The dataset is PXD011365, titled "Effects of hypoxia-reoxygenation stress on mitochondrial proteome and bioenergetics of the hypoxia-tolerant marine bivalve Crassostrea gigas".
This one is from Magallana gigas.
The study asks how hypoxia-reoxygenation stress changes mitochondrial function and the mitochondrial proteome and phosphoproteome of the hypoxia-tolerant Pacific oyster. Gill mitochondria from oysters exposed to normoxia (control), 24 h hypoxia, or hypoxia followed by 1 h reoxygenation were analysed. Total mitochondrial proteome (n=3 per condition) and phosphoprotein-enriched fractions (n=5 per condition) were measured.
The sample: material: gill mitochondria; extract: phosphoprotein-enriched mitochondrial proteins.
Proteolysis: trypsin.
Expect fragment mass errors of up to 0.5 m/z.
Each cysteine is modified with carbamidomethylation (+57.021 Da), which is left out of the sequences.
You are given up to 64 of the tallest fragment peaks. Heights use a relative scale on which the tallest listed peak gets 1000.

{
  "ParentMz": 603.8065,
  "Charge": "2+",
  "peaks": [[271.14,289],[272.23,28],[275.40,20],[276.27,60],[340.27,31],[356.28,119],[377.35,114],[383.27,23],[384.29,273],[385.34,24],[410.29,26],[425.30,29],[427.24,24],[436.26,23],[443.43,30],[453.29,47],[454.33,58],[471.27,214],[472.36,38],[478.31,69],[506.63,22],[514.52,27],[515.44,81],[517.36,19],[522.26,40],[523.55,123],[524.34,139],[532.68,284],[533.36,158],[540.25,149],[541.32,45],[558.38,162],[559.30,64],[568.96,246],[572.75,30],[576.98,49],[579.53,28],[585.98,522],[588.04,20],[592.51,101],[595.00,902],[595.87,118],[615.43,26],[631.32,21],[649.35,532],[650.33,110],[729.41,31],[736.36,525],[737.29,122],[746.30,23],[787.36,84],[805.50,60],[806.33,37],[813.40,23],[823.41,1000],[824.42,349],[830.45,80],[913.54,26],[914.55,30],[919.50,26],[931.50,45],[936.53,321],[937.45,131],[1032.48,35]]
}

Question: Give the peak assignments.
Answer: 276.27 = y2 +TR | 377.35 = y3 +T | 478.31 = y4 +T | 592.51 = y5 +N | 649.35 = y6 +G | 736.36 = y7 +S | 823.41 = y8 +S | 936.53 = y9 +I | 271.14 = b3 +AAQ | 384.29 = b4 +I | 471.27 = b5 +S | 558.38 = b6 +S | 615.43 = b7 +G | 729.41 = b8 +N | 830.45 = b9 +T | 931.50 = b10 +T | 1032.48 = b11 +T | 631.32 = y6-H2O | 805.50 = y8-H2O | 919.50 = y9-NH3 | 453.29 = b5-H2O | 454.33 = b5-NH3 | 540.25 = b6-H2O | 813.40 = b9-NH3 | 913.54 = b10-H2O | 914.55 = b10-NH3 | 356.28 = a4 | 595.00 = precursor-H2O 2+ | 385.34 = b4 iso1 | 472.36 = b5 iso1 | 559.30 = b6 iso1 | 650.33 = y6 iso1 | 737.29 = y7 iso1 | 824.42 = y8 iso1 | 937.45 = y9 iso1

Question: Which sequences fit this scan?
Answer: AAQISSGNTTTR (prob. 99%)

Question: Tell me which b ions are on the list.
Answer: b3, b4, b5, b6, b7, b8, b9, b10 and b11.